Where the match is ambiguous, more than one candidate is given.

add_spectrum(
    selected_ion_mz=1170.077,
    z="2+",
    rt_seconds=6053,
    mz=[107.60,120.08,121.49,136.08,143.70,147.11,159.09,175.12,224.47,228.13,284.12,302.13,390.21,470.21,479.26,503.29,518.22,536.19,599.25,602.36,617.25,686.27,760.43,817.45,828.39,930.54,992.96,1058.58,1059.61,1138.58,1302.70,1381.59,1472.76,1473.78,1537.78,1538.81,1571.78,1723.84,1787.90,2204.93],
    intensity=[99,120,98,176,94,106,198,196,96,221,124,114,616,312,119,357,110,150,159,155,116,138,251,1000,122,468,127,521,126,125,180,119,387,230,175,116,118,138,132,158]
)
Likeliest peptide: EATWESVSM[Oxidation]MLQLGGTVIGSAR
Estimated probability: 95%
Competing matches: EATWESVSMM[Oxidation]LQLGGTVIGSAR (5%)
Chemical formula: C99H163N27O34S2; Explained intensity: 59%; Bonds covered: 10 of 21; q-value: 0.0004; Source protein: ATP-dependent 6-phosphofructokinase, muscle type (PFKM, P08237); Position in protein: 67-88; Taxon: Homo sapiens; Neutral mass: 2338.139 Da
Identified fragments (first sequence): 159.09 = immonium W, 175.12 = y1, 228.13 = LGG internal, 284.12 = b3-H2O, 302.13 = b3, 390.21 = y4, 470.21 = b4-H2O, 503.29 = y5, 599.25 = b5-H2O, 602.36 = y6, 617.25 = b5, 686.27 = b6-H2O, 760.43 = y8, 817.45 = y9, 930.54 = y10, 1058.58 = y11

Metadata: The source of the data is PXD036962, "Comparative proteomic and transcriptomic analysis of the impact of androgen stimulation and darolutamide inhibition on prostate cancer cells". The biological material was derived from Homo sapiens. Sample details: strain: VCaP; material: prostate cancer cell line. The digestion used trypsin. Run on Q Exactive Plus, fragmented with HCD.